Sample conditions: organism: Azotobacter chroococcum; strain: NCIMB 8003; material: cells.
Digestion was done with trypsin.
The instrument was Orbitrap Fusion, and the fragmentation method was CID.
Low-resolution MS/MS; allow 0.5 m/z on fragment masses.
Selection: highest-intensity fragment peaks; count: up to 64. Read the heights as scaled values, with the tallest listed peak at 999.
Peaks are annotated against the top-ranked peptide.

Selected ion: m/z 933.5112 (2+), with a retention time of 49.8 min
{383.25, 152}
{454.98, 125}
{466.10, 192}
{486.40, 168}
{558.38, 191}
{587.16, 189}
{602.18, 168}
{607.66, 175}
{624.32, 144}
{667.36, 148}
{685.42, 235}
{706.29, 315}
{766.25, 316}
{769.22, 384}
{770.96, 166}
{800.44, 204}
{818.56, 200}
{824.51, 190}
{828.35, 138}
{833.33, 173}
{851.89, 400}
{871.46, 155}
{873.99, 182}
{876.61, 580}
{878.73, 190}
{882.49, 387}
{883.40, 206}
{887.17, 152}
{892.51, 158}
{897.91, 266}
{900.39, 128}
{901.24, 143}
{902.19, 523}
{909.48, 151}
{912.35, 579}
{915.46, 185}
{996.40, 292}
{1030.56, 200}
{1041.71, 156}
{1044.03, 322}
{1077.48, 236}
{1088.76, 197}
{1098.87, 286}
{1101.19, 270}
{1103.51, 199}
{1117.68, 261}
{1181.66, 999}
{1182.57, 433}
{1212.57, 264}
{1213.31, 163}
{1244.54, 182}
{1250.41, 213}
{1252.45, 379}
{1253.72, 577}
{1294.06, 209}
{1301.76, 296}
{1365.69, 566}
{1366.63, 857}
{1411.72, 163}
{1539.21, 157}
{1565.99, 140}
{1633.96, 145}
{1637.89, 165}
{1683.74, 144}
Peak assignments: y11 at 1181.66, y13 at 1365.69, y11 isotope at 1182.57, y8 at 882.49, y7 at 769.22, y12 at 1252.45, y17++ at 897.91, b12 at 1212.57, b7 at 685.42, y8 isotope at 883.40, b9 at 871.46, b7-H2O at 667.36, y15 at 1565.99
Likeliest peptide: AKTTVLAGEIIDSSVM(+15.99)SK
Match confidence: very strong
Matched intensity: 27%
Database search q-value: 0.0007
Residues whose order the peaks leave open: K2-T3, T4-V5, G8-E9, S13-K18